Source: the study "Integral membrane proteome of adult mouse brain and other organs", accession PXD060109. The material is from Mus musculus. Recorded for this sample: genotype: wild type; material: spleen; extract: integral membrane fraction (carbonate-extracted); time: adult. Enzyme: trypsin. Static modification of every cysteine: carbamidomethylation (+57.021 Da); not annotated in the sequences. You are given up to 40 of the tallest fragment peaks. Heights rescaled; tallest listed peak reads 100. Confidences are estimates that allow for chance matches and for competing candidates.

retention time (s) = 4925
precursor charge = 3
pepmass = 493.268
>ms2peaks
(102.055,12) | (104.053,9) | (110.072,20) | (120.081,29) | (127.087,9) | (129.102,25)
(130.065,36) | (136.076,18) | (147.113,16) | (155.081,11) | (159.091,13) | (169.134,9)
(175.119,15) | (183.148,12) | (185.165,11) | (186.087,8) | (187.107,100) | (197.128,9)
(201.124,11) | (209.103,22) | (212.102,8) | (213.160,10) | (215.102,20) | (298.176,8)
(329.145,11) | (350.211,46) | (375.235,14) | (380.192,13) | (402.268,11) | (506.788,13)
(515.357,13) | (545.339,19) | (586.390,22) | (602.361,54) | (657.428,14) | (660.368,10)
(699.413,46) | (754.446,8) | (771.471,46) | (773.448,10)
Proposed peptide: AHPVTWSPGGIISR
Match probability: 90%
Not ruled out: nothing close
Chemical formula: C67H104N20O18 | Calculated mass: 1476.7837 Da | From protein: Tyrosine-protein kinase SYK (Syk, P48025) | Protein positions: 273-286 | Neutral mass: 1476.782 Da | Cleavage: one end was not made by the enzyme | Residues whose order the peaks leave open: A1-H2, P3-S7, G10-I11, I12-S13
Ion assignments:
- y1, 175.119
- y3, 375.235
- y5, 545.339
- y6, 602.361
- y7, 699.413
- y7++, 350.211
- b2, 209.103
- int(PGG), 212.102
- int(PVT), 298.176
- imm(H), 110.072
- imm(W), 159.091